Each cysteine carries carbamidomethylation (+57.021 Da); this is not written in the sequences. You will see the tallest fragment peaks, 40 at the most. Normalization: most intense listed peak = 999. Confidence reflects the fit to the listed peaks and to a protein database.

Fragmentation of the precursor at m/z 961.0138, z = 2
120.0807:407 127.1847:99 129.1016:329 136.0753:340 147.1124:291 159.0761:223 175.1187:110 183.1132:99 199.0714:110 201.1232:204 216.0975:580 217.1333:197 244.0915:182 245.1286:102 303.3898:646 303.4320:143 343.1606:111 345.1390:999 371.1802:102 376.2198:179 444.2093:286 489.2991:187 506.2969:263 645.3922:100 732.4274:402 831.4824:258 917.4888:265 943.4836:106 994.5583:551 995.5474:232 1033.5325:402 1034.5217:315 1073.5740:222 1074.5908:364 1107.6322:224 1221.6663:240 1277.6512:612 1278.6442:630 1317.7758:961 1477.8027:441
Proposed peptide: TNEVCPLLYVSGVLTQK (very strong)
Modifications: only the fixed ones
Theoretical neutral mass: 1920.0026 Da
Explained intensity: 52%
Backbone bonds with an ion: 12 of 16
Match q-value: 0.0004
Source protein: Tight junction protein ZO-1 (TJP1, A0A2B4RRX7)
Precursor neutral mass: 1920.013 Da
Order taken from the database: T1-N2, P6-L7, G12-V13, T15-Q16
Identified fragments: b3 (345.1390); y12 (1317.7758); b2 (216.0975); y9 (994.5583); y13 (1477.8027); y7 (732.4274); immonium Y (136.0753); y1-H2O (129.1016); y1 (147.1124); b4 (444.2093); y8 (831.4824); y10 (1107.6322); y4 (489.2991); int NE (244.0915); y3 (376.2198); int NEV (343.1606); b2-NH3 (199.0714); y6 (645.3922)

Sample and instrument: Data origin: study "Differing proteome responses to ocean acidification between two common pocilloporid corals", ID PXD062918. The sample analysed here came from Stylophora pistillata. Experimental condition: material: whole body tissue; treatment: seawater pCO2 ~480 ppm (control); time: 62 days; medium: seawater at 28 C; method: Q Exactive HF, label-free. Proteolytic enzyme: trypsin. Fragmentation used: HCD.